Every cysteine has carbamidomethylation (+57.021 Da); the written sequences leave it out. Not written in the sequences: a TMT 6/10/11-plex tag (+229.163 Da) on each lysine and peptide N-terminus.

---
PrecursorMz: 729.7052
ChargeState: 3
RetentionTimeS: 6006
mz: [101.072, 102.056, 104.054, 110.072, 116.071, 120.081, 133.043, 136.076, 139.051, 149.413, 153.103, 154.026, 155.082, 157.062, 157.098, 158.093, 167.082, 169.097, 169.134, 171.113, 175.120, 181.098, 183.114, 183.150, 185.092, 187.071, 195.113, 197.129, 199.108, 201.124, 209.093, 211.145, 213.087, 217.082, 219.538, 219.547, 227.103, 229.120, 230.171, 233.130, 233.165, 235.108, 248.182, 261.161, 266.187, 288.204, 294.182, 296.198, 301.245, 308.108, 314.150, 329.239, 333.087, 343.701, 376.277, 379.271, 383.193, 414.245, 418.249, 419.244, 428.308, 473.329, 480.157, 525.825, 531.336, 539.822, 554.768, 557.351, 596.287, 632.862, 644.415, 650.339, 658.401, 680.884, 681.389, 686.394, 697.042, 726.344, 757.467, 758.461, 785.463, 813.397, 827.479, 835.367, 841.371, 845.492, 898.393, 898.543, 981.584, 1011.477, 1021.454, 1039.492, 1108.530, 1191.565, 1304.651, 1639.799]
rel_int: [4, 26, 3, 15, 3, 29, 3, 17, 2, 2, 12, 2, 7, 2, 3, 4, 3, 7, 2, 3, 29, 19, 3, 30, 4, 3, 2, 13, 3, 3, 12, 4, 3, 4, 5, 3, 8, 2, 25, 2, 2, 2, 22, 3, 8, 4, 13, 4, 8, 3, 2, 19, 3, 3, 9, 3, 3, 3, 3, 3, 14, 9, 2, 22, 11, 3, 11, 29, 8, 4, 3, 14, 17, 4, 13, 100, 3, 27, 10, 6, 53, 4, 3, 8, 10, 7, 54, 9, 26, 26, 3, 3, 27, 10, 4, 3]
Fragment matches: 175.120: y1 +R, 288.204: y2 +L, 419.244: y3 +M, 726.344: y5 +CF, 841.371: y6 +D, 898.393: y7 +G, 1011.477: y8 +L, 1108.530: y9 +P, 554.768: y9^2, 329.239: b1 +V, 428.308: b2 +V, 557.351: b3 +E, 686.394: b4 +E, 785.463: b5 +V, 898.543: b6 +L, 158.093: y1-17, 1191.565: y10-98, 596.287: y10-98^2, 1304.651: y11-98, 981.584: b7-98, 301.245: a1, 658.401: a4, 757.467: a5, 697.042: parent-98^3, 171.113: internal-LG, 183.150: internal-PL-28, 201.124: internal-VE-28, 211.145: internal-PL, 229.120: internal-VE, 308.108: internal-CF, 333.087: internal-GDC, 383.193: internal-PLGD, 480.157: internal-GDCF, 102.056: immonium E, 104.054: immonium M, 120.081: immonium F, 133.043: immonium C(cam), 230.171: intact tag
Interpretation: VVEEVLT(ph)PLGDCFMLR
Certainty: almost certain, 99%
Chemical formula: C91[13C]4H157N21[15N]O30PS2
Theoretical neutral mass: 2186.0720 Da
Matched intensity: 64%
Bond coverage: 14 of 15
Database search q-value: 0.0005
Protein: Metal transporter CNNM1 (Cnnm1, Q0GA42)
Position in protein: 428-443
Measured neutral mass: 2186.094 Da

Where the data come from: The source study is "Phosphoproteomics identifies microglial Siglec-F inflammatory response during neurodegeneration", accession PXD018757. This one is from Mus musculus. Sample conditions: method: TMT labelled, phosphopeptide enrichment, LC-MS/MS. Enzymatic digestion was performed using trypsin. Precursor fragmentation: HCD.